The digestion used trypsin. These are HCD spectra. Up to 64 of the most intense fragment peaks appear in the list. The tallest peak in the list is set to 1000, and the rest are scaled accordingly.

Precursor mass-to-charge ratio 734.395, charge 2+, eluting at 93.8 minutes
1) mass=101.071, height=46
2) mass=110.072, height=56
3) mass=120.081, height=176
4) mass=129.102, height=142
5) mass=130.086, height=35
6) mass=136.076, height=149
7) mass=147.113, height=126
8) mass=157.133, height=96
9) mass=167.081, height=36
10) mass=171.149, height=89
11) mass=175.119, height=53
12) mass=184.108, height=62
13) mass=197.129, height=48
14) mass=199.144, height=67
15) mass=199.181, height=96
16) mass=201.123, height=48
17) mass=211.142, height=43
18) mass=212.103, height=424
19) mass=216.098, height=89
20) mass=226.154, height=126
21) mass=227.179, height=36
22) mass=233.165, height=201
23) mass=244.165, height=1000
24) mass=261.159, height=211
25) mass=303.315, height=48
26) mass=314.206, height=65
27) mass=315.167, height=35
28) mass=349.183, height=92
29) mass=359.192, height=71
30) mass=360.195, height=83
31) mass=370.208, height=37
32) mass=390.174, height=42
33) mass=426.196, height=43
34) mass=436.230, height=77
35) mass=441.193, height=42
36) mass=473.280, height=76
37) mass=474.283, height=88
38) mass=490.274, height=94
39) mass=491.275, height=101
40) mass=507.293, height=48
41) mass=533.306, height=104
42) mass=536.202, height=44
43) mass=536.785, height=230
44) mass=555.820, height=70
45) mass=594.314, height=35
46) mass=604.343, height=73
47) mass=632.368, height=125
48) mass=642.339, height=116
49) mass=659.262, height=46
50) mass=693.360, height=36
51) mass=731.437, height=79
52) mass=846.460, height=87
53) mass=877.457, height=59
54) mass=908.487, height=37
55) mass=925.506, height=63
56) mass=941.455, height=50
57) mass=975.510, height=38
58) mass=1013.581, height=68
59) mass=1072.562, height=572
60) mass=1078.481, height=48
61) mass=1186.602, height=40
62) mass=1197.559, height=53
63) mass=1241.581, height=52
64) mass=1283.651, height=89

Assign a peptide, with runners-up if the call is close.
AIPNPEDVVAISSR [very strong, 99%]

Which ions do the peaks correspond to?
y1 175.119 | y3 349.183 | y5 533.306 | y6 632.368 | y7 731.437 | y8 846.460 | y9 975.510 | y10 1072.562 | y10^2 536.785 | y11 1186.602 | y12 1283.651 | y12^2 642.339 | a2 157.133 | int AISS 359.192